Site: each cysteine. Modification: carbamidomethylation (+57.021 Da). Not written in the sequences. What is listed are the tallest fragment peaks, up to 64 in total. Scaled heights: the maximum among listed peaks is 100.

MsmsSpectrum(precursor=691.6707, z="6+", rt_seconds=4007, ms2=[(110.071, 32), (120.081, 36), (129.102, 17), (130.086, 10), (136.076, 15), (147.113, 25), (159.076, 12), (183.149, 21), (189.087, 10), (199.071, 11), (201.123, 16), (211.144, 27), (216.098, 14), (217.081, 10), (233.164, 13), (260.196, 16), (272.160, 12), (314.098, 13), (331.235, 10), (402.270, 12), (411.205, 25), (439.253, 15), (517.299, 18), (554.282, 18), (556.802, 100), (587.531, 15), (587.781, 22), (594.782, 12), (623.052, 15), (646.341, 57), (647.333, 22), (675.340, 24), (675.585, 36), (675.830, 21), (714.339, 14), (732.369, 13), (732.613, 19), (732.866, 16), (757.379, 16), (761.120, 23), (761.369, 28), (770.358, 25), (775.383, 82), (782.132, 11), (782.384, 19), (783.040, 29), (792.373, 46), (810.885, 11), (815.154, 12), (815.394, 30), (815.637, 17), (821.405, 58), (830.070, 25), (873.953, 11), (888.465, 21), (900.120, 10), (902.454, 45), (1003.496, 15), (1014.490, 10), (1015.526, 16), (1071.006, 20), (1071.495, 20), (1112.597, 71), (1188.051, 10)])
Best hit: TSIHNFMAHPEFRIEDSQPHIPLIDDTDLEEDAALK, 90%
Elemental formula: C182H278N48O61S; Calculated monoisotopic mass: 4143.9848 Da; Share of listed intensity explained: 37%; Bonds covered: 15 of 35; Order taken from the database: T1-S2, I3-Q18, P19-H20, P22-L23, I24-D26
Fragment matches: 147.113 is y_1, 260.196 is y_2, 331.235 is y_3, 402.270 is y_4, 517.299 is y_5, 646.341 is y_6, 775.383 is y_7, 888.465 is y_8, 1003.496 is y_9, 189.087 is b_2, 1071.006 is b_18^2, 714.339 is b_18^3, 1188.051 is b_20^2, 792.373 is b_20^3, 830.070 is b_21^3, 900.120 is b_23^3, 1014.490 is b_26^3, 129.102 is y_1-H2O, 130.086 is y_1-NH3, 757.379 is y_7-H2O, 439.253 is internal PLID, 554.282 is internal PLIDD, 110.071 is immonium H, 120.081 is immonium F

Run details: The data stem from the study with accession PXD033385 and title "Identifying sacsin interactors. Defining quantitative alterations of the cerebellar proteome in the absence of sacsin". The study's record names Homo sapiens and Mus musculus. Experimental condition: strain: C57BL/6; material: cerebellum; genotype: wild type; extract: whole tissue lysate (8 M urea); method: Orbitrap Exploris 480. Digestion was done with trypsin. Fragmented using HCD.